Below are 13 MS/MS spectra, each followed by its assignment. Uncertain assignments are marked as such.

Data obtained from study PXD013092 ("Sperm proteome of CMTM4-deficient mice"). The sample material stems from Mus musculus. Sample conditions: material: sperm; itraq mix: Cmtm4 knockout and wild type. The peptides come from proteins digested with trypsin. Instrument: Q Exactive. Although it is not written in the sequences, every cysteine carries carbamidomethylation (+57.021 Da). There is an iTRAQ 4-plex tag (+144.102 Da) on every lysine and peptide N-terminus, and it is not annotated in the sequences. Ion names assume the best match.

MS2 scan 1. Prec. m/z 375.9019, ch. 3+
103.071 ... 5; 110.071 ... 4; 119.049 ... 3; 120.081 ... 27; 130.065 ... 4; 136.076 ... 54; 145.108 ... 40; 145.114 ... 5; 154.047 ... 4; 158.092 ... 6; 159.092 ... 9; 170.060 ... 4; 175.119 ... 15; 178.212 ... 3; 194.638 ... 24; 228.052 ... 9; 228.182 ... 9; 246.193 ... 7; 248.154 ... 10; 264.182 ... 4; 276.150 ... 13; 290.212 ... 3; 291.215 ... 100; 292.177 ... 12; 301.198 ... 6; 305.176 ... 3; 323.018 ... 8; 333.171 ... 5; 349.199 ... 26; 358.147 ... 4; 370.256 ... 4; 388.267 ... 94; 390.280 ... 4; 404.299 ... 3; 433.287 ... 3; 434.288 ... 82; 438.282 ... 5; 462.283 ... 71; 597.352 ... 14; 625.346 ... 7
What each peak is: 291.215 -> y_1; 388.267 -> y_2; 194.638 -> y_2++; 292.177 -> b_1; 349.199 -> b_2; 462.283 -> b_3; 625.346 -> b_4; 370.256 -> y_2-H2O; 264.182 -> a_1; 434.288 -> a_3; 597.352 -> a_4; 120.081 -> imm. F; 136.076 -> imm. Y; 145.108 -> cleaved tag
Potential peptides: {"FGLYLPK": "80%"}

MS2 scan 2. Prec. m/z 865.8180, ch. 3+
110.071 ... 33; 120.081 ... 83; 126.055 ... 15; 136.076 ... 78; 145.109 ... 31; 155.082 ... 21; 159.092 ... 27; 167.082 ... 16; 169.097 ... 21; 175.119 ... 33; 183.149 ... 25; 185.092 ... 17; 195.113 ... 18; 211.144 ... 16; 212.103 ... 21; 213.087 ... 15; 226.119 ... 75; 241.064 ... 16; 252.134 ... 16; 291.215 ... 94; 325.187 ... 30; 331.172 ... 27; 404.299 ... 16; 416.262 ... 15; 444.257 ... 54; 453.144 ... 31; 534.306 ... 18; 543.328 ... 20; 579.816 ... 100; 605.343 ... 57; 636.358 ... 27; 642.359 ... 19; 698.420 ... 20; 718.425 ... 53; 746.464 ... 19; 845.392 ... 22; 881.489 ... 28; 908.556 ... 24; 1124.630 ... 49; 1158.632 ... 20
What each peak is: nothing assigned
Potential peptides: none found

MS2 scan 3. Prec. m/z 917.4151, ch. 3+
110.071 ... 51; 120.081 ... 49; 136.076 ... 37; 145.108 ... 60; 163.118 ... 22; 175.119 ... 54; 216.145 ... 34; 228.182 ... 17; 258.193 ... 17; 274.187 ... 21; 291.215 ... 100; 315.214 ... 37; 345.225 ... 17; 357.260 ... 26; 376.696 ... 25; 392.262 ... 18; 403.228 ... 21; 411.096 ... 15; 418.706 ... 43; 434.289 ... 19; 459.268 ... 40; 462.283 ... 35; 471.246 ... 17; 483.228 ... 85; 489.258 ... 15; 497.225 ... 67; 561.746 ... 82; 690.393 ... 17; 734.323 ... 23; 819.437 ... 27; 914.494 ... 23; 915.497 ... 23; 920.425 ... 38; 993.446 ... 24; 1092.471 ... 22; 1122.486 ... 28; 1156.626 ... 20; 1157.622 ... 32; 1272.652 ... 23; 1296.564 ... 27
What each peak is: 175.119 -> y_1; 258.193 -> b_1; 357.260 -> b_2; 690.393 -> b_5; 819.437 -> b_6; 110.071 -> imm. H; 120.081 -> imm. F; 145.108 -> cleaved tag
Potential peptides: {"IVFADEIACINPEHCMQVCGSR": "40%", "DWQNYYYHHQQDRDRYYR": "20%"}

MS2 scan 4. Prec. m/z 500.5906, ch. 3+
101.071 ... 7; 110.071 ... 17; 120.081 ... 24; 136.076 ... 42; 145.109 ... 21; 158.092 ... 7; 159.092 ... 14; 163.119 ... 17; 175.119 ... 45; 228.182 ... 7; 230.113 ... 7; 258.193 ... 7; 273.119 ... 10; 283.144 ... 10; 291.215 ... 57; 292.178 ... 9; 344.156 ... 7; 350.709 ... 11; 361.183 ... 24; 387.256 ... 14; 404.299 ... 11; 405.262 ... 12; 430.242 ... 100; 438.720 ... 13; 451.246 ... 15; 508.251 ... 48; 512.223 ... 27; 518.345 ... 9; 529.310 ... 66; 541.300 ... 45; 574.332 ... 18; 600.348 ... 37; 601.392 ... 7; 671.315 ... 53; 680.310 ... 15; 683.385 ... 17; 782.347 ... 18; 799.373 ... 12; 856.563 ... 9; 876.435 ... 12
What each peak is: nothing assigned
Potential peptides: none found

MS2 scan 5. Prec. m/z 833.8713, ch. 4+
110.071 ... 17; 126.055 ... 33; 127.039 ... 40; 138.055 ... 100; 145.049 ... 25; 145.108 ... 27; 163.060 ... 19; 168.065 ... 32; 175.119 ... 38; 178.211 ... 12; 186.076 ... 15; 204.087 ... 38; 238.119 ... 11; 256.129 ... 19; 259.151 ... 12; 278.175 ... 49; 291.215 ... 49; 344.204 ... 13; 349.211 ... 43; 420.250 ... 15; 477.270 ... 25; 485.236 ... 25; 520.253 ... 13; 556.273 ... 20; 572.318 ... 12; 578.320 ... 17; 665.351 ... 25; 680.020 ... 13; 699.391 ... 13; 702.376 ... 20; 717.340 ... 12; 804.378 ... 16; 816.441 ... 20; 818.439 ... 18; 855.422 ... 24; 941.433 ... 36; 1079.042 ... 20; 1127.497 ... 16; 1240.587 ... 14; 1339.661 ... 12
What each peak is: nothing assigned
Potential peptides: no peptide assigned

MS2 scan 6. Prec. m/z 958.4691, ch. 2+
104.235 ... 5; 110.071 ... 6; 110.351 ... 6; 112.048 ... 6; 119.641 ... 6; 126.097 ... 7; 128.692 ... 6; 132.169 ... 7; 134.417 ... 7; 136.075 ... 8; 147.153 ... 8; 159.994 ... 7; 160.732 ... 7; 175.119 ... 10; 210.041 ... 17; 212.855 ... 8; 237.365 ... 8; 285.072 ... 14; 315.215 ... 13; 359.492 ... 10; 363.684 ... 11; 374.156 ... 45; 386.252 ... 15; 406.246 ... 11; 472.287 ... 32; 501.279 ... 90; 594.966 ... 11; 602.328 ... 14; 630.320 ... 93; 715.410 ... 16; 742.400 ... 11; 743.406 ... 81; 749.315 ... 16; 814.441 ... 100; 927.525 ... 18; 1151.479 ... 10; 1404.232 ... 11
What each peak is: nothing assigned
Potential peptides: unknown

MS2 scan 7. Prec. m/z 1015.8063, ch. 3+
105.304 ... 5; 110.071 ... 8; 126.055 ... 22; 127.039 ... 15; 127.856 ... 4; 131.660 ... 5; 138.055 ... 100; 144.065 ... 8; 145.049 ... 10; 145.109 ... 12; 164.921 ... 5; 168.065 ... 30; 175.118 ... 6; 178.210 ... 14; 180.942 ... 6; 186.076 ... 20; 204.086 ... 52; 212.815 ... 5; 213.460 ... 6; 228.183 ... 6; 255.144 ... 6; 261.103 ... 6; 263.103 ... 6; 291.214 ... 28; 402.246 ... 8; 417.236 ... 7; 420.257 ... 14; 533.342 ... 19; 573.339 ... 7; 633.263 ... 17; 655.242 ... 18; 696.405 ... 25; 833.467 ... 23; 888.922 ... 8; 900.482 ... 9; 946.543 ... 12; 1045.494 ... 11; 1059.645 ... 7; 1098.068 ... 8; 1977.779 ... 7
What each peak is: nothing assigned
Potential peptides: unknown

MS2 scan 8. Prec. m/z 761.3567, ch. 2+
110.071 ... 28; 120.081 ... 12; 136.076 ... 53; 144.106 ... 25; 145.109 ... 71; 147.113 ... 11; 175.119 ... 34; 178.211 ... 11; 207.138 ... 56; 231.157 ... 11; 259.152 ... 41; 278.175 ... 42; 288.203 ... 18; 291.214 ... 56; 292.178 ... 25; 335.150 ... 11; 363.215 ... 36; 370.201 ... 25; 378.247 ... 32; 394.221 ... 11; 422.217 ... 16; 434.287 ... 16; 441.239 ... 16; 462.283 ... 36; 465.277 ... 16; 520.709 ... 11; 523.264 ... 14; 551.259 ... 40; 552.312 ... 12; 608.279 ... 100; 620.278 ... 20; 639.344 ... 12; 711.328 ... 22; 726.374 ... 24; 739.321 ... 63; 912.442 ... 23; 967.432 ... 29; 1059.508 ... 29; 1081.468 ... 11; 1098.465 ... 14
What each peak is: nothing assigned
Potential peptides: no reliable match

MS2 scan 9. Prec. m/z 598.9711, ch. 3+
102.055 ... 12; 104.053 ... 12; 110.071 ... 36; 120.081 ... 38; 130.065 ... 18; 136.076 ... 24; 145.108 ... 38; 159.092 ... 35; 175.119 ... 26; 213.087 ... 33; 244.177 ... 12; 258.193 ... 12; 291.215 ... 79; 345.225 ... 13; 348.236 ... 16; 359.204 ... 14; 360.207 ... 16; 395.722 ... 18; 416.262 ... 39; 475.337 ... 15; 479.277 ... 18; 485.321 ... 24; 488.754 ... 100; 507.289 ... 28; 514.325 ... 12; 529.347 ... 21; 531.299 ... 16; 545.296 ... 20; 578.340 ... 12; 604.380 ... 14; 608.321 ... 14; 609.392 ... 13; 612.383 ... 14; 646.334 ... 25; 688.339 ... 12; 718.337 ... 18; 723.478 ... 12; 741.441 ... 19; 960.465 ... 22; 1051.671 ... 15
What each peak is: nothing assigned
Potential peptides: unidentified

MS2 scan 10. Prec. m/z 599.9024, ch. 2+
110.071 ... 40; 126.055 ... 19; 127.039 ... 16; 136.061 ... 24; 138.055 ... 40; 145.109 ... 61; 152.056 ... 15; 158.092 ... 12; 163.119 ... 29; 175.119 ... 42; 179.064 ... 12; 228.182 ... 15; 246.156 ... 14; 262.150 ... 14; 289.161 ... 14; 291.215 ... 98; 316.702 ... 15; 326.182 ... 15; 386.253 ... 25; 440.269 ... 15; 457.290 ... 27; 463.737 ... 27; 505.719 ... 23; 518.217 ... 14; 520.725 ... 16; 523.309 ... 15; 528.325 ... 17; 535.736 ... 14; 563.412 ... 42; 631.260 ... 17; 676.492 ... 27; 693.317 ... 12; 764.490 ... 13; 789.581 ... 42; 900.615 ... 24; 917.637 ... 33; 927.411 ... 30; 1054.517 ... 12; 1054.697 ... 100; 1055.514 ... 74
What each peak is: 291.215 -> y_1; 676.492 -> y_3; 789.581 -> y_4; 523.309 -> b_4; 110.071 -> imm. H; 145.109 -> cleaved tag
Potential peptides: {"GHAIKIK": "30%"}

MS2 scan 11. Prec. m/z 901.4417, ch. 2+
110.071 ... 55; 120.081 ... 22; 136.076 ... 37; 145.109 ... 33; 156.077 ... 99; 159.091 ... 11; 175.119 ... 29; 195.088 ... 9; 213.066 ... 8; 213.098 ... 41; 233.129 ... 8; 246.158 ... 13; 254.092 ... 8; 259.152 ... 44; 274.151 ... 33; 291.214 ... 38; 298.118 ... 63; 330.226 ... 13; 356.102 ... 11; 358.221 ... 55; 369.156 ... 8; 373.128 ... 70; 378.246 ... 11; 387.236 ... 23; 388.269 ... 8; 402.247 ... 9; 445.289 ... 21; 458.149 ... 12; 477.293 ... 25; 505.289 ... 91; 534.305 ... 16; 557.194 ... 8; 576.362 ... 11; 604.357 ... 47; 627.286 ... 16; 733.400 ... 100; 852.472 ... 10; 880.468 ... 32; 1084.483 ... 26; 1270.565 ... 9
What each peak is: nothing assigned
Potential peptides: unassigned

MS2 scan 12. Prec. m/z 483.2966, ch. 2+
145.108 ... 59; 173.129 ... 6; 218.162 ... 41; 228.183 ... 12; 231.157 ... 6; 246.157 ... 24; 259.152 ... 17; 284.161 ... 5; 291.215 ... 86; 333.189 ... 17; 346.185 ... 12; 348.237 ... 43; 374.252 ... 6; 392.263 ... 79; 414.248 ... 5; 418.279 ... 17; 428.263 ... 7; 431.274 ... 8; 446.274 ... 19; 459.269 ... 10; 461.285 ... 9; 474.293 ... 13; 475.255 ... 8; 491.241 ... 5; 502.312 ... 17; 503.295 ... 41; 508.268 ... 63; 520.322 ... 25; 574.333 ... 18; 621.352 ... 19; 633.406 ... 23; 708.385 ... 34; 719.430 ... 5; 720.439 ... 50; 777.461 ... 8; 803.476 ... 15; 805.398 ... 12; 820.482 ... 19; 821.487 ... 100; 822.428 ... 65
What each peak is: nothing assigned
Potential peptides: unassigned

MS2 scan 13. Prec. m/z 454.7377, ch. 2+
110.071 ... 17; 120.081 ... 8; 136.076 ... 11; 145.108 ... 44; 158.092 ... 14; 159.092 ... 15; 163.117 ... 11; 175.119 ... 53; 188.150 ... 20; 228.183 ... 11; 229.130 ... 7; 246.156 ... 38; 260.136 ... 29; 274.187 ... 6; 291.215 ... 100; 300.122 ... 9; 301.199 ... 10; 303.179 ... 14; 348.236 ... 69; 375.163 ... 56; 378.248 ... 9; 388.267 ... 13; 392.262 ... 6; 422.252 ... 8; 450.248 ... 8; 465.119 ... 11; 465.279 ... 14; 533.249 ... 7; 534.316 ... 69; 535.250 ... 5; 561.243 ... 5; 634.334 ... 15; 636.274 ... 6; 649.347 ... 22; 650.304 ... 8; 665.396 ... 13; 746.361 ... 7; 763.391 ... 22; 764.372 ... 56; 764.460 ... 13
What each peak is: nothing assigned
Potential peptides: unassigned